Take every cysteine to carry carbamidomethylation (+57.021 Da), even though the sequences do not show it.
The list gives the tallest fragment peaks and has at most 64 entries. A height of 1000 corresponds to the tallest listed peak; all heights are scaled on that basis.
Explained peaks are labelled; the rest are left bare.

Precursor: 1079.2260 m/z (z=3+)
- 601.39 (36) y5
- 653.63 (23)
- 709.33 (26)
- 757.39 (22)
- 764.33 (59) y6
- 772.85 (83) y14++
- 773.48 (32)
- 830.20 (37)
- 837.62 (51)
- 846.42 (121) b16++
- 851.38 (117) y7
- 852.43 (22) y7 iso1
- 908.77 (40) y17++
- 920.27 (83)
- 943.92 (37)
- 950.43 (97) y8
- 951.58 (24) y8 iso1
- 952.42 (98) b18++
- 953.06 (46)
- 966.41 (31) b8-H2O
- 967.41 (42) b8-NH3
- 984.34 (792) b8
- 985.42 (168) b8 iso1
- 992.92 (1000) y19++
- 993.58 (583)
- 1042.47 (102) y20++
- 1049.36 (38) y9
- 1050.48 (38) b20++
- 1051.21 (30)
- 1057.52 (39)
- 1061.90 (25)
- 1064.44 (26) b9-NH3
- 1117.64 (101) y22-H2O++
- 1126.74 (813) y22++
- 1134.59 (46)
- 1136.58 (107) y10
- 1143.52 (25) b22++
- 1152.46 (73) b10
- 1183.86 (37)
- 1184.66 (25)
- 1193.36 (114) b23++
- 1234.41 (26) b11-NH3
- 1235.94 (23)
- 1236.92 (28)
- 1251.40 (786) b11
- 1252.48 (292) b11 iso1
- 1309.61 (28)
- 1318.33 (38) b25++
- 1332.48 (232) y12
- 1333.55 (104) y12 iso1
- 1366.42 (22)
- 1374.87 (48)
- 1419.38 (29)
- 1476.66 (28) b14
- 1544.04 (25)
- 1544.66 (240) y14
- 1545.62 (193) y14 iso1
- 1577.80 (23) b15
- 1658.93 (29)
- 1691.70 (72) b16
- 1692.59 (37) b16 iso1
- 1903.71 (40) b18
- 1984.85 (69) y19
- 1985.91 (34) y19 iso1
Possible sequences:
#1 WHSAFQNIPAVPAGTNPDPVSVVSYLNNLK, 99%
Molecular formula: C148H223N39O43
Precursor error: +3.1 ppm
Matched intensity: 82%
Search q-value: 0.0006
Stretches of unproven order: W1-I8, P9-A10, P12-A13, P17-D18, P19-V20, L26-K30

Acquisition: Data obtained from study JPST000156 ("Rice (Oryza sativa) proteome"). This sample is of Oryza sativa origin. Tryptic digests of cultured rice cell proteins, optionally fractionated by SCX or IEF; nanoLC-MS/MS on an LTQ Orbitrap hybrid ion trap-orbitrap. Sample conditions: material: undifferentiated cultured cells; extract: tryptic digest; fraction: IEF fraction 4. The peptides come from proteins digested with trypsin. Acquired on LTQ Orbitrap. Fragment masses are of low resolution, good to about 0.5 m/z.